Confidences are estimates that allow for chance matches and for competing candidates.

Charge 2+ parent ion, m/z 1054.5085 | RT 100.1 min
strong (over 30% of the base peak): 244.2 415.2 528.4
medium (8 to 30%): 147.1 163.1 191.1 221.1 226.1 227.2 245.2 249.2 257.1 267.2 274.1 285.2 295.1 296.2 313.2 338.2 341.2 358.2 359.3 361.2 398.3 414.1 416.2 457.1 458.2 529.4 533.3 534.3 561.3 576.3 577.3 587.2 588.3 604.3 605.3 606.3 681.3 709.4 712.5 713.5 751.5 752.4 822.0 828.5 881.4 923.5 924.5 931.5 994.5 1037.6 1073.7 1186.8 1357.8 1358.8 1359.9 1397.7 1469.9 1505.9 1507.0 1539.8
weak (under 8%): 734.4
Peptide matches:
  (+43.01)-FFEHFGDLSSADAILGNPK - fairly confident
Modifications: carbamylation on the N-terminus
Calculated monoisotopic mass: 2107.0011 Da
Mass error: +0.7 ppm
Explained intensity: 41%
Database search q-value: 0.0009
Measured neutral mass: 2107.002 Da
Order not fixed by the main ion series: E3-H4, G6-D7, L8-D12, A13-I14
Assigned peaks:
y2 244.2
y4 415.2
y5 528.4
b4 604.3
y2-H2O 226.1
b1 191.1
y3 358.2
y1 147.1
y3-NH3 341.2
a1 163.1
y4 isotope 416.2
b2 338.2
y4-NH3 398.3
y7 712.5
b5 751.5
a4 576.3
y14 1357.8
b7 923.5

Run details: For digestion, trypsin was used. Peptides were fragmented with HCD. Fragments were measured at unit resolution, so match them within 0.5 m/z.